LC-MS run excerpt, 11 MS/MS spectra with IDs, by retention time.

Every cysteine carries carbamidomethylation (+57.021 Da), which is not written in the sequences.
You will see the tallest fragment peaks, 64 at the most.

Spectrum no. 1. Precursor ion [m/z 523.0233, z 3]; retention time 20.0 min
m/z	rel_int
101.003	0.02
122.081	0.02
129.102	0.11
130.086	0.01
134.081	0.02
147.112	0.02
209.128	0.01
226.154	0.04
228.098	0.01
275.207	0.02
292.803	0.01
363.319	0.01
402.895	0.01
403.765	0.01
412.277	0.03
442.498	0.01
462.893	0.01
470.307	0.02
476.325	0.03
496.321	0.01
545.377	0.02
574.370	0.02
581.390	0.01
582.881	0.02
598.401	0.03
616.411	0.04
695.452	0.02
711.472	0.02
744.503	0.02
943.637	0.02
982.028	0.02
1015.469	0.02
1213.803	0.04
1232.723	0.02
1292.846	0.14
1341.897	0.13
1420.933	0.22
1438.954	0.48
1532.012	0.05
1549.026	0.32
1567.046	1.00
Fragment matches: 147.112 (y1 +K); 275.207 (y2 +K); 545.377 (y5 +AAK); 616.411 (y6 +A); 744.503 (y7 +K); 943.637 (y9 +AK); 1213.803 (y12 +AAK); 1341.897 (y13 +K); 1438.954 (y14 +P); 226.154 (b2 +KP); 496.321 (b5 +KAA); 695.452 (b7 +KA); 412.277 (b8++ +K); 476.325 (b9++ +K); 582.881 (b12++ +AAA); 1292.846 (b13 +K); 1420.933 (b14 +K); 129.102 (y1-H2O); 130.086 (y1-NH3); 711.472 (y14-NH3++); 209.128 (b2-NH3); 403.765 (b8-NH3++); 574.370 (b12-NH3++); 1567.046 (p)
Peptide matches:
1. KPKAAKAKKAAAKKK (near certain, 99%)

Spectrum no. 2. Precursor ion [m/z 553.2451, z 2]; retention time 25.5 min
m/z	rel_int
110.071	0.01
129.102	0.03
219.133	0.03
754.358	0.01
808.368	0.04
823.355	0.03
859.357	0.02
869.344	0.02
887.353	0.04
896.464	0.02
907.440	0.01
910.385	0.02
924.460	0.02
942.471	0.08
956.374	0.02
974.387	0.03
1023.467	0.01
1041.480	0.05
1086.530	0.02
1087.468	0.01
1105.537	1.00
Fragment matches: 219.133 (y2 +SL); 887.353 (b7); 974.387 (b8 +S); 823.355 (b7-CH4SO); 869.344 (b7-H2O); 910.385 (b8-CH4SO); 956.374 (b8-H2O); 859.357 (a7); 110.071 (Imm-H)
Peptide matches:
1. HM[Oxidation]KEDTESL (very likely, 90%)

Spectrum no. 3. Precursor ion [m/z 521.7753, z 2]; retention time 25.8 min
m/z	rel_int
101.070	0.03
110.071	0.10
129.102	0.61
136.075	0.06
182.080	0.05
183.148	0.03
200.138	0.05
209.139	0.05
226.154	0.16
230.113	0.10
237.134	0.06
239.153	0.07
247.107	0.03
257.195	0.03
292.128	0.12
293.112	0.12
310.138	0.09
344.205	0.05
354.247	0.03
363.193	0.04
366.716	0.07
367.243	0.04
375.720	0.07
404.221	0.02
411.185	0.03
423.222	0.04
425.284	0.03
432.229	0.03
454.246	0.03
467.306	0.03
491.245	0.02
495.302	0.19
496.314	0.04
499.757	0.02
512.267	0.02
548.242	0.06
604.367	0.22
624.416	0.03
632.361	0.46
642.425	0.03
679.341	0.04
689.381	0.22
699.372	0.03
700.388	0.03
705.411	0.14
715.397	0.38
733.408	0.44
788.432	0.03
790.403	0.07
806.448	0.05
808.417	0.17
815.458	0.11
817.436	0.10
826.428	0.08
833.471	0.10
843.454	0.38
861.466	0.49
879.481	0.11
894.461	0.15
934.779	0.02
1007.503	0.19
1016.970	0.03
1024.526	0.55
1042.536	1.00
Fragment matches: 182.080 (y1 +Y); 310.138 (y2 +Q); 411.185 (y3 +T); 548.242 (y4 +H); 367.243 (b3 +RPL); 495.302 (b4 +Q); 632.361 (b5 +H); 733.408 (b6 +T); 861.466 (b7 +Q); 292.128 (y2-H2O); 293.112 (y2-NH3); 237.134 (b2-NH3); 239.153 (b4-H2O++); 715.397 (b6-H2O); 843.454 (b7-H2O); 467.306 (a4); 604.367 (a5); 705.411 (a6); 833.471 (a7); 1042.536 (p); 101.070 (Imm-Q); 110.071 (Imm-H); 136.075 (Imm-Y)
Peptide matches:
1. RPLQHTQY (near certain, 99%)

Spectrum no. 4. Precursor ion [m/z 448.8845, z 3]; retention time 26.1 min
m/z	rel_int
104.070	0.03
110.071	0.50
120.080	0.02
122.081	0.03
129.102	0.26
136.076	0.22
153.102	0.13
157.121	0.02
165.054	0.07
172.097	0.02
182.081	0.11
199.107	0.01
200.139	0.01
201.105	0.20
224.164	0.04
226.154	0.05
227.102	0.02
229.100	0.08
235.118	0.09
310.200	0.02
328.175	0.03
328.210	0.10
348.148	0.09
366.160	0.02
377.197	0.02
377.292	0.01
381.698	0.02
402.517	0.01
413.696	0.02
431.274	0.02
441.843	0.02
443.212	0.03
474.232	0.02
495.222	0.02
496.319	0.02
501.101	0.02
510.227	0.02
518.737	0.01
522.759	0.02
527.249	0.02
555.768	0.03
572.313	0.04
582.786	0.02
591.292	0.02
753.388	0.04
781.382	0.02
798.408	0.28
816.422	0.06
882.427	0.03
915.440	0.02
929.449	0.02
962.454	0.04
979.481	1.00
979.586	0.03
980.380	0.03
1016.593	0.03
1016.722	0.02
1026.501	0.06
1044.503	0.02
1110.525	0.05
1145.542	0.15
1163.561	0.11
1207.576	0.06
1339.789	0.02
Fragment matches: 182.081 (y1 +Y); 199.107 (y3++ +SK); 753.388 (y6 +ERA); 377.197 (y6++); 882.427 (y7 +E); 979.481 (y8 +P); 1110.525 (y9 +M); 555.768 (y9++); 1207.576 (y10 +P); 235.118 (b2 +HP); 366.160 (b3 +M); 1163.561 (b10); 962.454 (y8-NH3); 348.148 (b3-H2O); 1145.542 (b10-H2O); 443.212 (p-NH3+++); 201.105 (internal PM-CO); 227.102 (internal PE); 229.100 (internal PM); 110.071 (Imm-H); 136.076 (Imm-Y)
Peptide matches:
1. HPMPEERASKY (near certain, 99%)

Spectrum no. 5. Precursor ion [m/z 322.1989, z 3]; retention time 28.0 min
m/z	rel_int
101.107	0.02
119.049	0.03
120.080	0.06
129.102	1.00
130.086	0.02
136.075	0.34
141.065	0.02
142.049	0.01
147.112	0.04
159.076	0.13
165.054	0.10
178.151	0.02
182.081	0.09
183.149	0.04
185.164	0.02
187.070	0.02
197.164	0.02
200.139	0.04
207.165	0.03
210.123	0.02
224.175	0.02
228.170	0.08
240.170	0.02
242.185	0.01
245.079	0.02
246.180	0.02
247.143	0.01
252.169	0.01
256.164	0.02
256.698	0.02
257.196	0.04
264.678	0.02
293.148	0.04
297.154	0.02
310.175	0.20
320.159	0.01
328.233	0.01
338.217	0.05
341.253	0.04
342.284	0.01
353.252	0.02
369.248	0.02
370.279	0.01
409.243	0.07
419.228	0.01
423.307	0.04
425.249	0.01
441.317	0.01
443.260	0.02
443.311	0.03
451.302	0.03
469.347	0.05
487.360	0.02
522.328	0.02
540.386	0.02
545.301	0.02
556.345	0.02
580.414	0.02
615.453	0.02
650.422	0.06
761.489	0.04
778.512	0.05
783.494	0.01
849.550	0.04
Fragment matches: 182.081 (y1 +Y); 310.175 (y2 +K); 409.243 (y3 +V); 522.328 (y4 +L); 650.422 (y5 +K); 778.512 (y6 +K); 849.550 (y7 +A); 187.070 (b2 +DA); 443.260 (b4 +KK); 556.345 (b5 +L); 293.148 (y2-NH3); 761.489 (y6-NH3); 297.154 (b3-H2O); 425.249 (b4-H2O); 159.076 (a2); 328.233 (internal AKK); 341.253 (internal KLV); 370.279 (internal KKL); 441.317 (internal AKKL); 469.347 (internal KKLV); 101.107 (Imm-K); 136.075 (Imm-Y)
Peptide matches:
1. DAKKLVKY (near certain, 99%)

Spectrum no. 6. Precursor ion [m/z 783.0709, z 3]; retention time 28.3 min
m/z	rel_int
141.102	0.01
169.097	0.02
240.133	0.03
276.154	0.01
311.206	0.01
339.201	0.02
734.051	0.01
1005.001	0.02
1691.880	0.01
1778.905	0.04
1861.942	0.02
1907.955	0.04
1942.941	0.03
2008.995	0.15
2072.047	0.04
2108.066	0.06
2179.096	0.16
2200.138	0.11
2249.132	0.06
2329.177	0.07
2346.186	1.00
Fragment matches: 276.154 (y2 +KE); 1691.880 (y16); 1778.905 (y17 +S); 1907.955 (y18 +E); 2008.995 (y19 +T); 1005.001 (y19++); 2108.066 (y20 +V); 2179.096 (y21 +A); 169.097 (b2 +PA); 240.133 (b3 +A); 339.201 (b4 +V); 2072.047 (b21); 2200.138 (b22 +K); 141.102 (a2); 311.206 (a4)
Peptide matches:
1. PAAVTESKEGTEASASKGLEKKE (very likely, 90%)

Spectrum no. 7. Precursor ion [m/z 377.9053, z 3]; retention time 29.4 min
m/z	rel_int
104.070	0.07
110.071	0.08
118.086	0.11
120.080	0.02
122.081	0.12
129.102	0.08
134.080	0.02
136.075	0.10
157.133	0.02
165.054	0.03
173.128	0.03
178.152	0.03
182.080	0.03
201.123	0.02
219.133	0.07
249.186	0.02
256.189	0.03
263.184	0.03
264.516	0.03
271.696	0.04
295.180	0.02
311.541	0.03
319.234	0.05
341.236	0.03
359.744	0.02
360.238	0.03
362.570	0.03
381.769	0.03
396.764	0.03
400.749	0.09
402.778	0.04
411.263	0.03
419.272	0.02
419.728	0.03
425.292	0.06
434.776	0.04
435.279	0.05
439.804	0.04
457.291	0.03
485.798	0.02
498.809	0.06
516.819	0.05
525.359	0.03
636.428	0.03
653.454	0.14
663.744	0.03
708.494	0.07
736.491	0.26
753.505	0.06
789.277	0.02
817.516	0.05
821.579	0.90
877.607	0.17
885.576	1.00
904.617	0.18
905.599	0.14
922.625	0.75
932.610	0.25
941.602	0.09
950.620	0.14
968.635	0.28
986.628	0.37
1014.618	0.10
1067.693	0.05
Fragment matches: 118.086 (y1 +V); 219.133 (y2 +T); 525.359 (b4); 263.184 (b4++); 653.454 (b5 +K); 400.749 (b6++ +M[Oxidation]); 457.291 (b7++ +I); 1014.618 (b8 +T); 201.123 (y2-H2O); 636.428 (b5-NH3); 736.491 (b6-CH4SO); 950.620 (b8-CH4SO); 498.809 (b8-H2O++); 986.628 (a8)
Peptide matches:
1. RLVRKM[Oxidation]ITV (very likely, 90%)

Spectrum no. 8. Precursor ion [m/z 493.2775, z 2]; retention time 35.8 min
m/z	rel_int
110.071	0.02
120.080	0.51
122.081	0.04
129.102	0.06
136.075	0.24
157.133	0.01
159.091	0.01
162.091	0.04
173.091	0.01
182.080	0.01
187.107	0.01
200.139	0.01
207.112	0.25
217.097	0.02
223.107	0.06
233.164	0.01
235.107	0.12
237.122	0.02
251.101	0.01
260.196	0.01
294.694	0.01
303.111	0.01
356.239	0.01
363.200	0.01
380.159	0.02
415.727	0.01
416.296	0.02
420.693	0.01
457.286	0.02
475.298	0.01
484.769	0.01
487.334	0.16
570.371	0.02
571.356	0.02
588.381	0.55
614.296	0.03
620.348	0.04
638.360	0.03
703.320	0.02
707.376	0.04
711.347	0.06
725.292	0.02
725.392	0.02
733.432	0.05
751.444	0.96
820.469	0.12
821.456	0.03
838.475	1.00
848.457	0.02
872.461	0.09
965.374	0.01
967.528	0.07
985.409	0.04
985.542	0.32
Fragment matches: 260.196 (y2 +KL); 416.296 (y3 +R); 487.334 (y4 +A); 588.381 (y5 +T); 294.694 (y5++); 751.444 (y6 +Y); 838.475 (y7 +S); 235.107 (b2 +FS); 570.371 (y5-H2O); 571.356 (y5-NH3); 733.432 (y6-H2O); 820.469 (y7-H2O); 821.456 (y7-NH3); 217.097 (b2-H2O); 380.159 (b3-H2O); 207.112 (a2); 985.542 (p); 173.091 (internal TA); 223.107 (internal SY-CO); 251.101 (internal SY); 356.239 (internal ARK); 457.286 (internal TARK); 120.080 (Imm-F); 136.075 (Imm-Y)
Peptide matches:
1. FSYTARKL (near certain, 99%)

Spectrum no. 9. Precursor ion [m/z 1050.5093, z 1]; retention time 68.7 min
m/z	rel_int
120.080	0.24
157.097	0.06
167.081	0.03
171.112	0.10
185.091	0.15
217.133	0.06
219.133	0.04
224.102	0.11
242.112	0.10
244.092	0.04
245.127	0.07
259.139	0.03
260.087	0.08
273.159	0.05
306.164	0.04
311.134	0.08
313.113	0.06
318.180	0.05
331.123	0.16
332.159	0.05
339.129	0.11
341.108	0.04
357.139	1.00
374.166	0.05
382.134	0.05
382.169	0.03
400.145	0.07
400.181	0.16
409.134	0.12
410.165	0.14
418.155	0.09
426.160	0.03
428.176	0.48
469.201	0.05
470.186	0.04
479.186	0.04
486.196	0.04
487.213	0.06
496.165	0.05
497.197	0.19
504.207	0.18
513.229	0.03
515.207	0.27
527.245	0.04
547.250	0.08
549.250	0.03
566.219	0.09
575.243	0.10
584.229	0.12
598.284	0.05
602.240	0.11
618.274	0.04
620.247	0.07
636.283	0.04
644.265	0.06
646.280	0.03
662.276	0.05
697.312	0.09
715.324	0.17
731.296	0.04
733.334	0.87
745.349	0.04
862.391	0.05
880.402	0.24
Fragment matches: 219.133 (y2 +SL); 306.164 (y3 +S); 549.250 (y6 +GDA); 636.283 (y7 +S); 733.334 (y8 +P); 880.402 (y9 +F); 171.112 (b2 +VA); 318.180 (b3 +F); 745.349 (b8); 618.274 (y7-H2O); 715.324 (y8-H2O); 862.391 (y9-H2O); 224.102 (internal PSG-H2O); 242.112 (internal PSG); 244.092 (internal GDA); 260.087 (internal SGD); 331.123 (internal SGDA); 332.159 (internal FPS); 357.139 (internal PSGD); 428.176 (internal PSGDA); 515.207 (internal PSGDAS); 120.080 (Imm-F)
Peptide matches:
1. VAFPSGDASSL (near certain, 99%)

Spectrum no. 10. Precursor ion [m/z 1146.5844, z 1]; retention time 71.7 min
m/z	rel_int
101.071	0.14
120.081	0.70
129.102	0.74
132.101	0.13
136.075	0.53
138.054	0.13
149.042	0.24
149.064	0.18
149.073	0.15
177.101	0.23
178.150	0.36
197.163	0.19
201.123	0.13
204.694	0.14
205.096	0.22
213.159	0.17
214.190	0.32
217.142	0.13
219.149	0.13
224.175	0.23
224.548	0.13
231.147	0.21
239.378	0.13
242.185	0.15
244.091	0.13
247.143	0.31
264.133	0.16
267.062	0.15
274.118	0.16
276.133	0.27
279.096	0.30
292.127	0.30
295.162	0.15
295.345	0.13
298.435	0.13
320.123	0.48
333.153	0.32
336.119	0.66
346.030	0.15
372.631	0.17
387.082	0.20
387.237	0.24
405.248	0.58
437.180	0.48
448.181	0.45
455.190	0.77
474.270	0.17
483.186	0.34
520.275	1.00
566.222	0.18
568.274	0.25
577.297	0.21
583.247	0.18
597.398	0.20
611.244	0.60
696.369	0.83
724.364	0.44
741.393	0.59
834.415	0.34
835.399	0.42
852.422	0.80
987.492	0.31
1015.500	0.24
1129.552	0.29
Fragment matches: 132.101 (y1 +L); 295.162 (y2 +Y); 242.185 (b2 +KL); 405.248 (b3 +Y); 520.275 (b4 +D); 577.297 (b5 +G); 724.364 (b6 +F); 852.422 (b7 +Q); 834.415 (b7-H2O); 835.399 (b7-NH3); 214.190 (a2); 696.369 (a6); 1129.552 (p-NH3); 320.123 (internal DGF); 333.153 (internal GFQ); 336.119 (internal YDG); 448.181 (internal DGFQ); 483.186 (internal YDGF); 101.071 (Imm-Q); 120.081 (Imm-F); 136.075 (Imm-Y)
Peptide matches:
1. KLYDGFQYL (near certain, 99%)

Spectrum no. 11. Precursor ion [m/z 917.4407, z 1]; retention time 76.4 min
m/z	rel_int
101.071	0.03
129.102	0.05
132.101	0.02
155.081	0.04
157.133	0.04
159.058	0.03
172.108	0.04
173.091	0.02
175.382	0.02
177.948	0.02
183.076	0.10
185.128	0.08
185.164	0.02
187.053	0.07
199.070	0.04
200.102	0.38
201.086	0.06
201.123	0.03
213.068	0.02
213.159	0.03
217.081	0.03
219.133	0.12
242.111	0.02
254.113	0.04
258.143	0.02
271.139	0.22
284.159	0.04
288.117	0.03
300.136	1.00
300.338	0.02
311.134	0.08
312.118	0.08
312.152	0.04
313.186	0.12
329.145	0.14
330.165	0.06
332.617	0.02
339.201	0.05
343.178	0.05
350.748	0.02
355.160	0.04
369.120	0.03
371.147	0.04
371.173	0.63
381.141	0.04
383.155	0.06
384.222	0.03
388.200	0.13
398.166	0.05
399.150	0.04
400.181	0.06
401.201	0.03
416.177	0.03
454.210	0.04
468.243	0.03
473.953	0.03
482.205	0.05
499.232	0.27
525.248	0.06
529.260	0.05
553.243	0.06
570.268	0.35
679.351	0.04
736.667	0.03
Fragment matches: 132.101 (y1 +L); 219.133 (y2 +S); 300.136 (b3 +PMA); 371.173 (b4 +A); 499.232 (b5 +Q); 570.268 (b6 +A); 201.123 (y2-H2O); 330.165 (y3-H2O); 401.201 (y4-H2O); 529.260 (y5-H2O); 482.205 (b5-NH3); 553.243 (b6-NH3); 343.178 (a4); 172.108 (internal AQ-CO); 173.091 (internal AE-CO); 183.076 (internal AE-H2O); 199.070 (internal ES-H2O); 200.102 (internal AQ); 201.086 (internal AE); 217.081 (internal ES); 271.139 (internal AAQ); 288.117 (internal AES); 311.134 (internal QAE-H2O); 329.145 (internal QAE); 400.181 (internal AQAE); 416.177 (internal QAES); 101.071 (Imm-Q)
Peptide matches:
1. PMAAQAESL (near certain, 99%)

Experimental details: PMA-differentiated THP-1 cells infected with BCG-GFP; lysis, immunoprecipitation with W6/32 (HLA class I), acid elution, RP-HPLC cleanup into two pooled fractions (odd/even); nanoLC-MS/MS on Orbitrap Fusion Lumos, HCD, searched with no enzyme specificity. The sample: organism: Homo sapiens infected with Mycobacterium bovis BCG; strain: THP-1; material: macrophage-like cells (PMA-differentiated); treatment: infection with BCG-GFP; extract: HLA class I-bound peptides (W6/32 immunoprecipitation); fraction: pooled odd HPLC fractions. Data were acquired on peptides that had not been treated with a protease. Measured on Orbitrap Fusion Lumos.